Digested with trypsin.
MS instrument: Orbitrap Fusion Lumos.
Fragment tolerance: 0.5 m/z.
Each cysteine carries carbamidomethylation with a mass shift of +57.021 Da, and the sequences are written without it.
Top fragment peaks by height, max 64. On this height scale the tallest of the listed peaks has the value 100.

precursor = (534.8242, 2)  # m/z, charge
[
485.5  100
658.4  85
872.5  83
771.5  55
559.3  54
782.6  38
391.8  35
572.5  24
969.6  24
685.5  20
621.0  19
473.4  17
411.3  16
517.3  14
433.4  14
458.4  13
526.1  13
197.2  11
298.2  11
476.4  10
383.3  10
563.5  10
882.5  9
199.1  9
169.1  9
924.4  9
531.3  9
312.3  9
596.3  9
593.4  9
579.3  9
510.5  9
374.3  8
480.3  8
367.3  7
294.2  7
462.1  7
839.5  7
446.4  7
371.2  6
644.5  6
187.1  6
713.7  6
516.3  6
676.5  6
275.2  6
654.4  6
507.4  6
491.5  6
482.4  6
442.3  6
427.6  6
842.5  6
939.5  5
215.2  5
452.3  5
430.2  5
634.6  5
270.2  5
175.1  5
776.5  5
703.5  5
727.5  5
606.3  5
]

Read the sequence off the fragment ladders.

Precursor at m/z 534.8242 and 2+, hence neutral mass 1067.634 Da.

y ladder as read from the C-terminus, with water plus a proton (19.018) as the base:
y1 175.1: +156.1 = R
y3 371.2: +196.1 = a gap (could be P + V, in either order)
y4 458.4: +87.2 = S
y5 559.3: +100.9 = T
y6 658.4: +99.1 = V
y7 771.5: +113.1 = L/I
y8 872.5: +101.0 = T
y9 969.6: +97.1 = P
From the last y ion to the intact peptide (MH+): 99.0 = V

Series: b; read from: N-terminus; start: a proton (1.007):
b2 197.2: +196.2 = a gap (could be P + V, in either order)
b3 298.2: +101.0 = T
b4 411.3: +113.1 = L/I
b5 510.5: +99.2 = V

The steps fix VPTLVTS<196.1>R, where a mass stands for residues that they leave open. L = Leu or Ile.

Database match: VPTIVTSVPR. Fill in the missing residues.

196.1: VP, 196.121 by calculation
Peptide mass: 1067.634 Da (calculated).

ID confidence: 0.99
Annotation:
485.5	y9++
658.4	y6
872.5	y8
771.5	y7
559.3	y5
969.6	y9
411.3	b4
458.4	y4
526.1	p-H2O++
197.2	b2
298.2	b3
383.3	a4
169.1	a2
593.4	b6-H2O
510.5	b5
371.2	y3
482.4	a5
270.2	a3
175.1	y1